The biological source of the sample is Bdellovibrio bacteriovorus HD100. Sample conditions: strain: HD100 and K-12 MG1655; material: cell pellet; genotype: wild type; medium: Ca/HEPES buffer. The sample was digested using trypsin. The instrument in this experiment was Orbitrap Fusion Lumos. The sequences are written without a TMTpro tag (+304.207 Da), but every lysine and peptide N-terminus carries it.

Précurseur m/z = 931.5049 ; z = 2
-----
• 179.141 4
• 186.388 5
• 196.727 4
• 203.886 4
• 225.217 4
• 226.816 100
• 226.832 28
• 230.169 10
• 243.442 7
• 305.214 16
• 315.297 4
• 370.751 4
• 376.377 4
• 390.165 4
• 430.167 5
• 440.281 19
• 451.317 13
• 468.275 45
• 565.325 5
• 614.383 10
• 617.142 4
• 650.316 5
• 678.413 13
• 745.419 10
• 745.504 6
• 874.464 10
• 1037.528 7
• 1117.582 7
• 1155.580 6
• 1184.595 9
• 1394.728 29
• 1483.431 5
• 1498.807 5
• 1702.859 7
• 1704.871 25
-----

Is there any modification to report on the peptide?
None.

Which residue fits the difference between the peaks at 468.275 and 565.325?
The residue matching the gap of 97.050 is proline (P), residue mass 97.053.

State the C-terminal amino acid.
Lysine, symbol K.

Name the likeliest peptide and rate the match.
1) YPIFYEMYK, very high, 99%

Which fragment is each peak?
intact tag 305.214, a1 440.281, y1 451.317, b1 468.275, b2 565.325, y2 614.383, int(PIFYE) 650.316, b3 678.413, y3 745.419, y4 874.464, y5 1037.528, b6 1117.582, y6 1184.595, y8 1394.728

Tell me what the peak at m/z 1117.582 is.
Ion b6 is the peak at m/z 1117.582: the first 6 residues (YPIFYE), charge 1+.